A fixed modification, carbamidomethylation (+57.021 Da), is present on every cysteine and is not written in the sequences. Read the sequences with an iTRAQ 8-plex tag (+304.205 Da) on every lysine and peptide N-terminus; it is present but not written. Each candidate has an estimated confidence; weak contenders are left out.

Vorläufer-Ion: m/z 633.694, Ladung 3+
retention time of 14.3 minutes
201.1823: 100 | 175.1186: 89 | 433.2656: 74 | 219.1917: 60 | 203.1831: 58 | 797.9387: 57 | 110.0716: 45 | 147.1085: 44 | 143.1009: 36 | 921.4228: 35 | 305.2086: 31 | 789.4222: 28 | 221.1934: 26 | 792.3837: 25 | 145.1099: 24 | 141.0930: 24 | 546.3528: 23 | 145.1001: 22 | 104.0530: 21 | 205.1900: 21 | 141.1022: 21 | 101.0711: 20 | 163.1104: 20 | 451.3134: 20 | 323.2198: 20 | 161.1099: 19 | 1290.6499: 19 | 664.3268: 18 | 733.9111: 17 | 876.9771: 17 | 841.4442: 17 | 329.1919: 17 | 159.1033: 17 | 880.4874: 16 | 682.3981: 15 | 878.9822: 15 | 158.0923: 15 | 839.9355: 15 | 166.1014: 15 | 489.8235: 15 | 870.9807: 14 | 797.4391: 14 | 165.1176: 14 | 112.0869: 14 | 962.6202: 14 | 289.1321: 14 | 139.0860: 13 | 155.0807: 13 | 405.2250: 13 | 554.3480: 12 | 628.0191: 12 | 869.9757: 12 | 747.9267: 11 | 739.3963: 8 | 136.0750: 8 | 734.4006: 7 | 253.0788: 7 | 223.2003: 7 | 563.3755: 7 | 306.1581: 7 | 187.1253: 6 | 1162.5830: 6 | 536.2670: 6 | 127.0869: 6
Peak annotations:
ion	m/z
y1 +R	175.12
y2 +M	306.16
y3 +V	405.23
y4 +M	536.27
y5 +Q	664.33
y6 +Q	792.38
y7 +E	921.42
y9²⁺ +LK	733.91
b1 +Q	433.27
b2 +L	546.35
b3²⁺ +K	489.82
b4²⁺ +E	554.35
b6²⁺ +QQ	682.40
b7²⁺ +M	747.93
y1-NH3	158.09
y2-NH3	289.13
prec-NH3³⁺	628.02
Q immonium	101.07
M immonium	104.05
R-NH3 immonium	112.09
tag ion	305.21
Peptide matches:
1. QLKEQQMVMR 99%
Molecular formula: C67[13C]14H143N23[15N]2O22S2 | Monoisotopic mass: 1898.0691 Da | Share of listed intensity explained: 34% | Backbone bonds with an ion: 9 of 9 | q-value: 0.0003 | Neutral mass: 1898.060 Da

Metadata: Cleavage enzyme: trypsin. Spectra were acquired on Q Exactive.